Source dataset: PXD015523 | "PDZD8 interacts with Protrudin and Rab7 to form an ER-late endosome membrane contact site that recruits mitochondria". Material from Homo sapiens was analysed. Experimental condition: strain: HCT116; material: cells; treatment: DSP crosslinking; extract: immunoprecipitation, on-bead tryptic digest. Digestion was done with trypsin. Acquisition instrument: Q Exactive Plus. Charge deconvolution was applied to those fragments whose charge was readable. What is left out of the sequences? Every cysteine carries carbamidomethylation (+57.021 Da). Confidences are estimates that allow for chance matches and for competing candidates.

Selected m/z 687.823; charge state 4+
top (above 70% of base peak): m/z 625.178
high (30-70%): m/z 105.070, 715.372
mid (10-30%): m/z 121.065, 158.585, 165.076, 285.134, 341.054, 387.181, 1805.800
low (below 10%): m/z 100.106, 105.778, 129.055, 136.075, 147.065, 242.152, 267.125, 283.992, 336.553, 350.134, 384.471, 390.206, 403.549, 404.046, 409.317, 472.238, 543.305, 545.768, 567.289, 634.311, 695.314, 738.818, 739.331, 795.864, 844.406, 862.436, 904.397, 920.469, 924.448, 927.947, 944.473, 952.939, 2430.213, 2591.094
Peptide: NNRQPYAVSELAGHQTSAESW[+31.9898]GTGR
Certainty: possible, 40%
Precursor neutral mass: 2747.263 Da
Fragment ions:
ion	m/z
imm Y	136.08
y3-NH3++	158.59
b6++	387.18
y4	390.21
b8++	472.24
y6	695.31
y14++	738.82
b7	844.41
y18++	952.94
y17	1805.80